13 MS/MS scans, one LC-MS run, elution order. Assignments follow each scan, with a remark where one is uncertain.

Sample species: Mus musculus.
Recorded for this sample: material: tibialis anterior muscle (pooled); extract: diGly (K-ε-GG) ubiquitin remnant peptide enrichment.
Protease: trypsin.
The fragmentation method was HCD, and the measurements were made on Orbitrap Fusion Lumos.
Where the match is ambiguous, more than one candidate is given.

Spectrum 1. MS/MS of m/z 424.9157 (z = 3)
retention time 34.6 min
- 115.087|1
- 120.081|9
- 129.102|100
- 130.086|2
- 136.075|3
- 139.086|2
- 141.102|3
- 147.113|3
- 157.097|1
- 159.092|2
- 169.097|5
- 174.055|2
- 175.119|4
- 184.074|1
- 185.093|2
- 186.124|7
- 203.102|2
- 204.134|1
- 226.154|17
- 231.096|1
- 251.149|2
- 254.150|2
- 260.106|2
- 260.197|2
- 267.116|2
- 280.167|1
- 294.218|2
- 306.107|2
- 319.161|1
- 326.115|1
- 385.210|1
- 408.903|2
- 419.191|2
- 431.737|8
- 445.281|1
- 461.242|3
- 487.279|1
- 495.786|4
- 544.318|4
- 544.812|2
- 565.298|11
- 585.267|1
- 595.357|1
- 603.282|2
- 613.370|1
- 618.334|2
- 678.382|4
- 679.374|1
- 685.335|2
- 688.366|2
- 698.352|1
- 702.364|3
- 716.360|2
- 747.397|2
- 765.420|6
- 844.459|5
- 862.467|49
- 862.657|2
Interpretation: GKPKPSISW[+31.9898]LK - very likely, 90%
Assignments:
mz,ion
147.113,y1
260.197,y2
565.298,y4
678.382,y5
765.420,y6
862.467,y7
431.737,y7^2
495.786,y8^2
186.124,b2
595.357,b6
129.102,y1-H2O
130.086,y1-NH3
461.242,y3-NH3
747.397,y6-H2O
844.459,y7-H2O
169.097,b2-NH3
385.210,internal PSIS
419.191,internal ISW[+31.9898]
716.360,internal PSISW[+31.9898]L
159.092,imm(W)

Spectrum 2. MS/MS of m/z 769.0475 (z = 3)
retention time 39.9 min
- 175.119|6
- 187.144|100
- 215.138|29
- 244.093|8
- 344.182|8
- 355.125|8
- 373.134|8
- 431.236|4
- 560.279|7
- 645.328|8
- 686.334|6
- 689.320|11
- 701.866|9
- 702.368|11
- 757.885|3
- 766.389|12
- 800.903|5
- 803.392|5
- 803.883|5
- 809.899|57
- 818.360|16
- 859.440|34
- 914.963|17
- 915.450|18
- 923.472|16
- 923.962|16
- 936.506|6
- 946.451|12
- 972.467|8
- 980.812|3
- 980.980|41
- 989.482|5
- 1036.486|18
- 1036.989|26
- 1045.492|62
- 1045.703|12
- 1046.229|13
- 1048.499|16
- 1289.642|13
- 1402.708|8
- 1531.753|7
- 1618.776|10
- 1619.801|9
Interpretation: TLEDQVSELK[+114.0429]TKEEEQQR isolated at M+1 - very likely, 95%
Assignments:
mz,ion
175.119,y1
431.236,y3
560.279,y4
689.320,y5
818.360,y6
946.451,y7
1289.642,y9
645.328,y9^2
1402.708,y10
701.866,y10^2
1531.753,y11
766.389,y11^2
1618.776,y12
809.899,y12^2
859.440,y13^2
923.472,y14^2
980.980,y15^2
1045.492,y16^2
215.138,b2
344.182,b3
686.334,b6
757.885,y11-NH3^2
800.903,y12-H2O^2
914.963,y14-NH3^2
972.467,y15-NH3^2
1036.486,y16-H2O^2
1036.989,y16-NH3^2
187.144,a2
244.093,internal DQ
355.125,internal EDQ-H2O
373.134,internal EDQ
702.368,y10^2 13C

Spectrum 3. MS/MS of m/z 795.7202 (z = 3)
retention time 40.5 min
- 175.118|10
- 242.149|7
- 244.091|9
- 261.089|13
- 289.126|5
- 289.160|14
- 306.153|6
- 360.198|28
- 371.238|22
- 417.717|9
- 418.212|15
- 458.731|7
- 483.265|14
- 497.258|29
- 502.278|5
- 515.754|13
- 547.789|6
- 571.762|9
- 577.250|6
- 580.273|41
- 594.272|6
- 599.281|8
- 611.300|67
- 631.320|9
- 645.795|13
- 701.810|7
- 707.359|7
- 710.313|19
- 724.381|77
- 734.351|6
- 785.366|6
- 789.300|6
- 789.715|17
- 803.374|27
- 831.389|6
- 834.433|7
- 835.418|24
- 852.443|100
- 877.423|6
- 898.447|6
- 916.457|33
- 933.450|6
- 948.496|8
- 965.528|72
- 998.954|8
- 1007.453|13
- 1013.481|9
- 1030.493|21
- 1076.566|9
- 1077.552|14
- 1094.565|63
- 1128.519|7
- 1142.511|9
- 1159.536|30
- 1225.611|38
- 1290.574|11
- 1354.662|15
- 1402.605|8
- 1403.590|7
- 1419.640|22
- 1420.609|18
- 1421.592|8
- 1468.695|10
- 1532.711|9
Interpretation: KK[+114.0429]MEGDLNEMEIQLNHANR isolated at M+1 - very likely, 90%; or K[+114.0429]KMEGDLNEMEIQLNHANR isolated at M+1 - long shot, 10%
The peaks do not settle the modification site.
Assignments under the best match:
mz,ion
175.118,y1
289.160,y2
360.198,y3
497.258,y4
611.300,y5
306.153,y5^2
724.381,y6
852.443,y7
965.528,y8
483.265,y8^2
1094.565,y9
547.789,y9^2
1225.611,y10
1354.662,y11
1468.695,y12
877.423,y15^2
1007.453,y17^2
1128.519,y18^2
371.238,b2
502.278,b3
631.320,b4
803.374,b6
916.457,b7
458.731,b7^2
1030.493,b8
515.754,b8^2
1159.536,b9
580.273,b9^2
1290.574,b10
645.795,b10^2
1419.640,b11
710.313,b11^2
1532.711,b12
594.272,y5-NH3
707.359,y6-NH3
835.418,y7-NH3
418.212,y7-NH3^2
948.496,y8-NH3
1076.566,y9-H2O
1077.552,y9-NH3
998.954,y17-NH3^2
785.366,b6-H2O
898.447,b7-H2O
1013.481,b8-NH3
1142.511,b9-NH3
571.762,b9-NH3^2
1402.605,b11-NH3
701.810,b11-NH3^2
789.715,prec-NH3^3
242.149,internal IQ
244.091,internal NE
261.089,internal ME

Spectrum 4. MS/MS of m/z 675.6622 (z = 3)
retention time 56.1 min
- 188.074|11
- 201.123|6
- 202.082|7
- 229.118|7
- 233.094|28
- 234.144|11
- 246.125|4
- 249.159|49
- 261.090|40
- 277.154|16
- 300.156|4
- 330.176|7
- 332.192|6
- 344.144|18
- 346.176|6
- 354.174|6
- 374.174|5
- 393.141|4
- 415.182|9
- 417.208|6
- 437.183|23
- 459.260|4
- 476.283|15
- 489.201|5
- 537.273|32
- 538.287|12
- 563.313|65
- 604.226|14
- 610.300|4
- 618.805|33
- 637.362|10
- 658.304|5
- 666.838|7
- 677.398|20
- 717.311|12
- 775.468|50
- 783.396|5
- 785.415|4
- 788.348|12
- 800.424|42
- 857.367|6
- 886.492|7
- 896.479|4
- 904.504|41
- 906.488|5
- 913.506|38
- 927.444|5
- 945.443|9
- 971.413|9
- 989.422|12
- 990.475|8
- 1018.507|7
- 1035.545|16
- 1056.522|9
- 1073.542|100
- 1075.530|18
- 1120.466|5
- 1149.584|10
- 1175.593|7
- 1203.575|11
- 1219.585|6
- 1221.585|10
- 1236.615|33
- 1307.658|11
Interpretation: MEIDDLASNMEVISK[+114.0429]SK isolated at M+1 - near certain, 99%
Assignments:
mz,ion
234.144,y2
476.283,y3
563.313,y4
775.468,y6
904.504,y7
1035.545,y8
1149.584,y9
1236.615,y10
1307.658,y11
261.090,b2
374.174,b3
489.201,b4
604.226,b5
717.311,b6
788.348,b7
989.422,b9
1120.466,b10
459.260,y3-NH3
886.492,y7-H2O
1219.585,y10-NH3
610.300,y10-NH3^2
857.367,b8-H2O
971.413,b9-H2O
233.094,a2
346.176,a3
201.123,internal IS
202.082,internal SN
229.118,internal ID
300.156,internal DLA
330.176,internal SK[+114.0429]
344.144,internal IDD
415.182,internal DDLA
417.208,internal SK[+114.0429]S

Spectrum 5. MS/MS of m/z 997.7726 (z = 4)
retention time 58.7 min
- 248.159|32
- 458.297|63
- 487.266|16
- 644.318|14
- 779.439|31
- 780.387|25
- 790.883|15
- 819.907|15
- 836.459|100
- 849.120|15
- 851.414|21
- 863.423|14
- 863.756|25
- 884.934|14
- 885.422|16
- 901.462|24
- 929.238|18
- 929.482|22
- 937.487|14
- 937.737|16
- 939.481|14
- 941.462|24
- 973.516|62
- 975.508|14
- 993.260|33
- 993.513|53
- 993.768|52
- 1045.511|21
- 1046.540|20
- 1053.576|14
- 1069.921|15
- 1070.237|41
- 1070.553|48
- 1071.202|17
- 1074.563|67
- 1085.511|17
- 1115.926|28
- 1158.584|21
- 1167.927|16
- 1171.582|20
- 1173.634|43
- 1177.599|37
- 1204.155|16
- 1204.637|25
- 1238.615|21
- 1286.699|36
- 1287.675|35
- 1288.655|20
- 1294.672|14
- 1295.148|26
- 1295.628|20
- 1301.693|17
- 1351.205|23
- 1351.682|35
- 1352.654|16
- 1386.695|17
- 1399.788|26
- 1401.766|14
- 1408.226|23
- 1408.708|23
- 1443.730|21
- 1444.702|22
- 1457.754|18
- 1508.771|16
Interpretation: AGLTNWHAGHIEVGHGMIC[+57.0215]KAYAILLVTHGPSHPITK isolated at M+1 - near certain, 99%
Assignments:
mz,ion
248.159,y2
458.297,y4
779.439,y7
836.459,y8
973.516,y9
487.266,y9^2
1074.563,y10
1173.634,y11
1286.699,y12
1399.788,y13
1053.576,y19^2
1204.155,y22^2
1069.921,y30^3
1177.599,y32^3
780.387,b7
851.414,b8
1045.511,b10
1158.584,b11
644.318,b12^2
1386.695,b13
1443.730,b14
790.883,b15^2
884.934,b17^2
941.462,b18^2
1085.511,b20^2
863.423,b24^3
993.260,prec-NH3^4
863.756,b24^3 13C
993.513,prec-NH3^4 13C
993.768,prec-NH3^4 13C2

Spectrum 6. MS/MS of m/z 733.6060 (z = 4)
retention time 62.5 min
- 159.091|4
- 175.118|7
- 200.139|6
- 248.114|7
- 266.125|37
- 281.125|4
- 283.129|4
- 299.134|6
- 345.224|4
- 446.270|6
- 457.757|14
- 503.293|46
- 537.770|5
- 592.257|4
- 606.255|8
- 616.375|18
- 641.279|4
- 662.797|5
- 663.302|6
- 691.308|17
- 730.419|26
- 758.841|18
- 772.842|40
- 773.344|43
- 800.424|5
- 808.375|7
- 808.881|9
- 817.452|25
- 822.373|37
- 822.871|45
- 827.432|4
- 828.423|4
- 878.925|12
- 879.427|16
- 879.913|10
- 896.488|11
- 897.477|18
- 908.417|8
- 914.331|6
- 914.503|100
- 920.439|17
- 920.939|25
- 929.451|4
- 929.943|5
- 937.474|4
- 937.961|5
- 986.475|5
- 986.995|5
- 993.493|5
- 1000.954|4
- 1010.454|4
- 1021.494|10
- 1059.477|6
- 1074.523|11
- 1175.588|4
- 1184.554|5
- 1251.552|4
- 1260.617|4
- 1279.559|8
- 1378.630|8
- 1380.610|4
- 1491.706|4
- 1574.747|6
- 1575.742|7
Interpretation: AGHPFMW[+3.9949]NEHLGYVLTC[+57.0215]PSNLGTGLR - very likely, 85%
Assignments:
mz,ion
175.118,y1
345.224,y3
446.270,y4
503.293,y5
616.375,y6
730.419,y7
817.452,y8
914.503,y9
457.757,y9^2
1074.523,y10
537.770,y10^2
1175.588,y11
266.125,b3
641.279,b6
606.255,b10^2
662.797,b11^2
691.308,b12^2
772.842,b13^2
822.373,b14^2
878.925,b15^2
929.451,b16^2
800.424,y8-NH3
896.488,y9-H2O
897.477,y9-NH3
248.114,b3-H2O
920.439,b16-H2O^2
920.939,b16-NH3^2
1000.954,b17-NH3^2
281.125,internal PSN-H2O
299.134,internal PSN
159.091,imm(W)
663.302,b11^2 13C
773.344,b13^2 13C
822.871,b14^2 13C
879.427,b15^2 13C

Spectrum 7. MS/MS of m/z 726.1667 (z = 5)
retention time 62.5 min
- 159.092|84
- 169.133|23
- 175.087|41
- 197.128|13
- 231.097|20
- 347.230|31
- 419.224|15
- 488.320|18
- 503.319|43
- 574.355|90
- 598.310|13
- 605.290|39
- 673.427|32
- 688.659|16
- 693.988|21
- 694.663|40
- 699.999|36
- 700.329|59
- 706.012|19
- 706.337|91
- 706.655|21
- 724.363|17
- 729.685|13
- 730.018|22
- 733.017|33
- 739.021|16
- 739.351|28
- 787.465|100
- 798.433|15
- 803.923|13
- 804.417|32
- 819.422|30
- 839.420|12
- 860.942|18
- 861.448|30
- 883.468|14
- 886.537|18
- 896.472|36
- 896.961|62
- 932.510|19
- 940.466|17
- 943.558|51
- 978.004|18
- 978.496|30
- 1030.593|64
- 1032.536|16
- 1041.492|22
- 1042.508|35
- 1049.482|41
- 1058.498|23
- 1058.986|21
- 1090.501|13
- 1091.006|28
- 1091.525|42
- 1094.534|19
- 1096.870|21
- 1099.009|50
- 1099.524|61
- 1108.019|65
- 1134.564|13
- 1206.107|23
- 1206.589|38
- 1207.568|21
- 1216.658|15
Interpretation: no confident match

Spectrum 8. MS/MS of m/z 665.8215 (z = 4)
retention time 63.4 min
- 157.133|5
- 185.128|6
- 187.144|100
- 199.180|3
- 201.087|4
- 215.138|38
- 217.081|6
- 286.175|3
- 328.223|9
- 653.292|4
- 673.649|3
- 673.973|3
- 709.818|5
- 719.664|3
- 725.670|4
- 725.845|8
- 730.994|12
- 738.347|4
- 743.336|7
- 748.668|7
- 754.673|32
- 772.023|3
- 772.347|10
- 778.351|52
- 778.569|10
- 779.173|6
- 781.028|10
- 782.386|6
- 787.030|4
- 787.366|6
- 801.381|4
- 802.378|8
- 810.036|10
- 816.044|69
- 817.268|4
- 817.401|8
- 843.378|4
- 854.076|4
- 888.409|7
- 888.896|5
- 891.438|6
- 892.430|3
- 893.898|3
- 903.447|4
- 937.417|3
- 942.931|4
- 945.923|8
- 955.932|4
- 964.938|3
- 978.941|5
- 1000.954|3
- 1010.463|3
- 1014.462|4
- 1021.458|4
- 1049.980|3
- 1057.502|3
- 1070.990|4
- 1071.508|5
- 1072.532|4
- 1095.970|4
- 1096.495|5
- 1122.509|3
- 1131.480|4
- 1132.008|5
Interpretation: unidentified

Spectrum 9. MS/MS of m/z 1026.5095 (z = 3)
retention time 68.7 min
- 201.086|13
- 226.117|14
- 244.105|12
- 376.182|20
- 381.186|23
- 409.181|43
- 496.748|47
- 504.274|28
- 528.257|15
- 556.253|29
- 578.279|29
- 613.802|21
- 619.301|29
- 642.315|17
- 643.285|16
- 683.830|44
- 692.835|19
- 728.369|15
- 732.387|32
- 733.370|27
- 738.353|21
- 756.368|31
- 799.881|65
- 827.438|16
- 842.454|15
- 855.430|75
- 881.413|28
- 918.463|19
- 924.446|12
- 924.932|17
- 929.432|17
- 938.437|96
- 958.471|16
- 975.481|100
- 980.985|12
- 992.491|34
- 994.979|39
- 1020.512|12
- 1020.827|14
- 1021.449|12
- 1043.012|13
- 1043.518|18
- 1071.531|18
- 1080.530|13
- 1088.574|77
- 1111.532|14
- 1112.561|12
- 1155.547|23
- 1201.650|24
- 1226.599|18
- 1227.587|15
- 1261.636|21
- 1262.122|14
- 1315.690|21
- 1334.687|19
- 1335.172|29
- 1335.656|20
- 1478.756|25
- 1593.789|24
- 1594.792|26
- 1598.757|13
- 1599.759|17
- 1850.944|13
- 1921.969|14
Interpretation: AEAHFSLVHYAGTVDYNIIGWLDK[+114.0429]N[+0.9840]K isolated at M+1 - very likely, 90%
Assignments:
mz,ion
504.274,y3
619.301,y4
732.387,y5
918.463,y6
975.481,y7
1088.574,y8
1201.650,y9
1315.690,y10
1478.756,y11
1593.789,y12
1850.944,y15
1921.969,y16
1043.012,y17^2
1111.532,y18^2
1334.687,y22^2
201.086,b2
409.181,b4
556.253,b5
643.285,b6
756.368,b7
855.430,b8
992.491,b9
496.748,b9^2
1155.547,b10
578.279,b10^2
1226.599,b11
613.802,b11^2
642.315,b12^2
692.835,b13^2
1598.757,b15
799.881,b15^2
881.413,b16^2
938.437,b17^2
994.979,b18^2
958.471,y7-NH3
1071.531,y8-NH3
738.353,b7-H2O
683.830,b13-H2O^2
733.370,b14-H2O^2
929.432,b17-H2O^2
381.186,a4
528.257,a5
728.369,a7
827.438,a8
1020.512,prec-NH3^3
244.105,internal GW
1043.518,y17^2 13C
1594.792,y12 13C
1599.759,b15 13C

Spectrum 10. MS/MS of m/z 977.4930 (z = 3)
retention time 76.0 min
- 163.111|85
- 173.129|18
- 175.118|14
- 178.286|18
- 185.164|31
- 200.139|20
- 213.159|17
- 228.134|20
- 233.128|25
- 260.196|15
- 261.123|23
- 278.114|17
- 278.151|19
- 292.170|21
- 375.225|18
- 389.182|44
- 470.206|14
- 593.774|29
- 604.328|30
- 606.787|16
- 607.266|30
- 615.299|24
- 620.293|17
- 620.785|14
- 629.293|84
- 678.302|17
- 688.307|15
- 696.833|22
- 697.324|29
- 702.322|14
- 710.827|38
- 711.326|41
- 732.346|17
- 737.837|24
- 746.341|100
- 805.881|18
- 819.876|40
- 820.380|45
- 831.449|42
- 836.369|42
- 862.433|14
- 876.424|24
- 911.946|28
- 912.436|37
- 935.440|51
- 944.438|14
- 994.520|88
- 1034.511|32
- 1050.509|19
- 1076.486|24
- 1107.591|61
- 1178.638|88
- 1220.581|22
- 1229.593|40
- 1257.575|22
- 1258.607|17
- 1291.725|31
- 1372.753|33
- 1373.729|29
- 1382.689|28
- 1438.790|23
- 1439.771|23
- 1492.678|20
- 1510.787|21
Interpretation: KGYGLC[+57.0215]HGAAGNAYAFLALYNLTQDLK isolated at M+1 - near certain, 99%
Assignments:
mz,ion
260.196,y2
375.225,y3
604.328,y5
831.449,y7
994.520,y8
1107.591,y9
1178.638,y10
1291.725,y11
1438.790,y12
944.438,b9
593.774,b12^2
1257.575,b13
629.293,b13^2
710.827,b14^2
746.341,b15^2
819.876,b16^2
876.424,b17^2
911.946,b18^2
389.182,b4-NH3
620.293,b13-H2O^2
620.785,b13-NH3^2
737.837,b15-NH3^2
200.139,internal NL-CO
228.134,internal NL
278.114,internal YN
711.326,b14^2 13C
820.380,b16^2 13C

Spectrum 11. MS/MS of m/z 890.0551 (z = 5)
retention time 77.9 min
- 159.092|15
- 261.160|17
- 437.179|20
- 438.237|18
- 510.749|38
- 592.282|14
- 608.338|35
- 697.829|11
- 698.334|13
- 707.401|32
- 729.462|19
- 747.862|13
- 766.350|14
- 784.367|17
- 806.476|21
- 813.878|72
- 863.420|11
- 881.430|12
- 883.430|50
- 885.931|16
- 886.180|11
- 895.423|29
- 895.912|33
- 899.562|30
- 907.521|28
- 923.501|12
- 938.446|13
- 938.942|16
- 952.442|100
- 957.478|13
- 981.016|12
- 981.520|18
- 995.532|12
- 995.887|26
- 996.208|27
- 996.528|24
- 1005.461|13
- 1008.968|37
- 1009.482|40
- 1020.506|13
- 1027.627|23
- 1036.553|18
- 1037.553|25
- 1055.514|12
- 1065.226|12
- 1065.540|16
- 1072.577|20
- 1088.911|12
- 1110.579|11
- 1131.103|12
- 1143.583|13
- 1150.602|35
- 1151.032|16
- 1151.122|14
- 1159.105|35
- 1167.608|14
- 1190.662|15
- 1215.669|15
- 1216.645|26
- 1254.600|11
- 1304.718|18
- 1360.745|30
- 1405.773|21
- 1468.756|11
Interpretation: [+27.9949]-AEAHFSLVHYAGTVDYNIIGWLDKNKDPLNETVVGLYQK - likely, 65%
Assignments:
mz,ion
438.237,y3
608.338,y5
707.401,y6
806.476,y7
907.521,y8
1036.553,y9
1150.602,y10
1360.745,y12
923.501,y16^2
981.016,y17^2
1037.553,y18^2
1159.105,y20^2
1215.669,y21^2
437.179,b4
784.367,b7
883.430,b8
1020.506,b9
510.749,b9^2
592.282,b10^2
1254.600,b11
813.878,b15^2
895.423,b16^2
952.442,b17^2
1008.968,b18^2
766.350,b7-H2O
697.829,b13-H2O^2
159.092,imm(W)
698.334,b13-H2O^2 13C
981.520,y17^2 13C

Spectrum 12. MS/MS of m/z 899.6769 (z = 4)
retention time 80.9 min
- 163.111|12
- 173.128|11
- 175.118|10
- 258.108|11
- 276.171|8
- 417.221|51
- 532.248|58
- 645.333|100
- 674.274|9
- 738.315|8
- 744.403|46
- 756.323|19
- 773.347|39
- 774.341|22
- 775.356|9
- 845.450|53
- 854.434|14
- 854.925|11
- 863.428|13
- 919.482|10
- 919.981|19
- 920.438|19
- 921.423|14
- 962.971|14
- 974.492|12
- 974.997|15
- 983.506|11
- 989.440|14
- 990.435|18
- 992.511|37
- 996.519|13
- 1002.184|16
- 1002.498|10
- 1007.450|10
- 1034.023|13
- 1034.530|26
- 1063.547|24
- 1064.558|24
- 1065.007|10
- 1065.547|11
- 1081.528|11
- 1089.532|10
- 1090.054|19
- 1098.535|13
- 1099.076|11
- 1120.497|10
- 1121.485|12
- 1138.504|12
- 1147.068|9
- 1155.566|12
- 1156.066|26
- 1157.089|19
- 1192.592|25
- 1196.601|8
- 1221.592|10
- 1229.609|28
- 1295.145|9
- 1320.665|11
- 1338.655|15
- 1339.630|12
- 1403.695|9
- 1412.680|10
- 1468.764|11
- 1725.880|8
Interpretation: AGAEGSSNVFSMFDQTQIQEFKEAFTVIDQNR isolated at M+1 - toss-up, 45%; or AGAEGSSNVFSMFDQTQIQ[+0.9840]EFKEAFTVIDQNR - long shot, 20%; or AGAEGSSNVFSMFDQ[+0.9840]TQIQEFKEAFTVIDQNR - long shot, 15%
Assignments under the best match:
mz,ion
175.118,y1
417.221,y3
532.248,y4
645.333,y5
744.403,y6
845.450,y7
992.511,y8
1063.547,y9
1192.592,y10
1320.665,y11
919.482,y15^2
983.506,y16^2
1034.023,y17^2
1155.566,y19^2
863.428,y21^3
974.492,y24^3
1089.532,y28^3
674.274,b8
773.347,b9
1007.450,b11
1138.504,b12
854.434,y14-NH3^2
974.997,y16-NH3^2
1147.068,y19-NH3^2
756.323,b9-NH3
989.440,b11-H2O
990.435,b11-NH3
258.108,internal QE
276.171,internal FK
919.981,y15^2 13C
1034.530,y17^2 13C
1064.558,y9 13C
1156.066,y19^2 13C

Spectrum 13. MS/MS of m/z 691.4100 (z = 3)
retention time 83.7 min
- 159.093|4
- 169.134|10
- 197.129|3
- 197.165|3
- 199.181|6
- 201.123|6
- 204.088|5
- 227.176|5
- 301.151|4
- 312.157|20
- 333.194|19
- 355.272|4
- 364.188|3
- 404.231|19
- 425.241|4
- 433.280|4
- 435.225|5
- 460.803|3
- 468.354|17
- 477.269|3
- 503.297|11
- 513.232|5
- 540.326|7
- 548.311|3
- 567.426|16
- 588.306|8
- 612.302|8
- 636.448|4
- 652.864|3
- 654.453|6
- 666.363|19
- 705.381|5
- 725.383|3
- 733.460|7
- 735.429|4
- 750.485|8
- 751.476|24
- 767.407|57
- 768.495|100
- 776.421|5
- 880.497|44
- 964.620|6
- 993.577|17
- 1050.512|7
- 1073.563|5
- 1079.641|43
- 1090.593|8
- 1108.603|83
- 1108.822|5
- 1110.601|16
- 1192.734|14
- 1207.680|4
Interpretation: KLLIVSNPVDILTYVAWK - near certain, 99%
Assignments:
mz,ion
333.194,y2
404.231,y3
503.297,y4
666.363,y5
767.407,y6
880.497,y7
993.577,y8
1108.603,y9
1207.680,y10
652.864,y11^2
355.272,b3
468.354,b4
567.426,b5
654.453,b6
768.495,b7
433.280,b8^2
964.620,b9
1079.641,b10
540.326,b10^2
1192.734,b11
1090.593,y9-H2O
169.134,b3-H2O^2
636.448,b6-H2O
750.485,b7-H2O
751.476,b7-NH3
197.129,internal PV
199.181,internal LL-CO
227.176,internal LL
301.151,internal VSN
312.157,internal PVD
364.188,internal TYV
425.241,internal PVDI
435.225,internal TYVA
477.269,internal LTYV
159.093,imm(W)